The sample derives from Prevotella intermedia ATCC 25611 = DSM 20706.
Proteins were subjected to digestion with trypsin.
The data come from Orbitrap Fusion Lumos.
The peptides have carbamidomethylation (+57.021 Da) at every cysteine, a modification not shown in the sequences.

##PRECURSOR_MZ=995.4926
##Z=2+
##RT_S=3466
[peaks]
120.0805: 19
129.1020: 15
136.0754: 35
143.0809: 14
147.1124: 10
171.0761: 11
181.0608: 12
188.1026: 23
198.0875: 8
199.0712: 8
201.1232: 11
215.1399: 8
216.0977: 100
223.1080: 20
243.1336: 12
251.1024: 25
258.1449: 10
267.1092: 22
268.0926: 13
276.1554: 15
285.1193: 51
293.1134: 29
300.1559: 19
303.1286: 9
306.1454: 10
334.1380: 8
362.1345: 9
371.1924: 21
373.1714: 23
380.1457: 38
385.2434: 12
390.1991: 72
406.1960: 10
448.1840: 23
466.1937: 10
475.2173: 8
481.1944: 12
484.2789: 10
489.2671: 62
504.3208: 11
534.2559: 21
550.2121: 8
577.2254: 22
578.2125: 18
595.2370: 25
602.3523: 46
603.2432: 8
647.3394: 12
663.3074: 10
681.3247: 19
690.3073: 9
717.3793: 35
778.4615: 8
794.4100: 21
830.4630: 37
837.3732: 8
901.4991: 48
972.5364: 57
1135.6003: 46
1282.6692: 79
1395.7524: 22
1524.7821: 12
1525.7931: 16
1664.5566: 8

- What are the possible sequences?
  - NTSYEIFYAALDIVNEK | very high, 99%

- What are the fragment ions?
  imm(F) at 120.0805 | y1-H2O at 129.1020 | imm(Y) at 136.0754 | internal-AA at 143.0809 | y1 at 147.1124 | a2 at 188.1026 | b2-H2O at 198.0875 | b2-NH3 at 199.0712 | internal-EI-CO at 215.1399 | b2 at 216.0977 | internal-SY-CO at 223.1080 | internal-EI at 243.1336 | internal-SY at 251.1024 | y2-H2O at 258.1449 | y2 at 276.1554 | b3-H2O at 285.1193 | internal-YE at 293.1134 | internal-ALD at 300.1559 | b3 at 303.1286 | internal-YAA at 306.1454 | internal-SYE-H2O at 362.1345 | internal-AALD at 371.1924 | y3-NH3 at 373.1714 | internal-SYE at 380.1457 | y3 at 390.1991 | internal-YEI at 406.1960 | b4-H2O at 448.1840 | b4 at 466.1937 | internal-TSYE at 481.1944 | y4 at 489.2671 | b5-H2O at 577.2254 | b5-NH3 at 578.2125 | b5 at 595.2370 | y5 at 602.3523 | b6-H2O at 690.3073 | y6 at 717.3793 | y7 at 830.4630 | b7-H2O at 837.3732 | y8 at 901.4991 | y9 at 972.5364 | y10 at 1135.6003 | y11 at 1282.6692 | y12 at 1395.7524 | y13 at 1524.7821 | y13 isotope at 1525.7931

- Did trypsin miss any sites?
  No missed sites.

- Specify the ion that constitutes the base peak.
  The ion observed at m/z 216.0977 is b2. It represents the first 2 residues (NT), charge 1+.

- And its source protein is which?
  Small ribosomal subunit protein uS7 (rpsG, A0A0S3UJC6), residues 36 to 52 (shared; other genes: 1).

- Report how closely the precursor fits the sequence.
  The computed m/z is 995.4938; the error is therefore -1.2 ppm.